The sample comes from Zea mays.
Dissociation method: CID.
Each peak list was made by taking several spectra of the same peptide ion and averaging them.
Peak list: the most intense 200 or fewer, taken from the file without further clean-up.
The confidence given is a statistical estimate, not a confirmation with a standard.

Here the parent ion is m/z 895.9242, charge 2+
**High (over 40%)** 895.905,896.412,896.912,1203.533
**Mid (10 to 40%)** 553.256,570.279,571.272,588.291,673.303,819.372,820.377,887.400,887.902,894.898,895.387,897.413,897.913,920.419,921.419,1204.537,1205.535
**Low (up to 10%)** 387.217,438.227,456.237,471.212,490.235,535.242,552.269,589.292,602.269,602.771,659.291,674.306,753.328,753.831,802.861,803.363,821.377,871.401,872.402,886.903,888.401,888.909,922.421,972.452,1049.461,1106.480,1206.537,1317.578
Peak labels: y4 at 490.235, y7 +PTM at 819.372, y8 +T at 920.419, y9 +E at 1049.461, y10 +G at 1106.480, y11 +P at 1203.533, y11++ at 602.269, y12 +N at 1317.578, y12++ at 659.291, y14++ +TS at 753.328, y15++ +V at 802.861, b4 at 387.217, b6 +SN at 588.291, b9 +PGE at 871.401, b10 +T at 972.452, b5-H2O at 456.237, b6-H2O at 570.279, parent-H2O++ at 886.903, parent-NH3++ at 887.400, parent++ at 895.905, b6 isotope at 589.292, y11++ isotope at 602.771, y14++ isotope at 753.831, y15++ isotope at 803.363, y7 isotope at 820.377, y7 2nd isotope at 821.377, b9 isotope at 872.402, parent-NH3++ isotope at 887.902, parent-NH3++ 2nd isotope at 888.401, parent-NH3++ 3rd isotope at 888.909, parent++ isotope at 896.412, parent++ 2nd isotope at 896.912, parent++ 3rd isotope at 897.413, y8 isotope at 921.419, y8 2nd isotope at 922.421, y11 isotope at 1204.537, y11 2nd isotope at 1205.535, y11 3rd isotope at 1206.537
Likeliest peptide: VSVTSNPGETPTMSMPR [confident, 99%]
Mods: none; Elemental formula: C73H123N21O27S2; Calculated monoisotopic mass: 1789.8339 Da; Share of listed intensity explained: 80%; Bonds covered: 10 of 16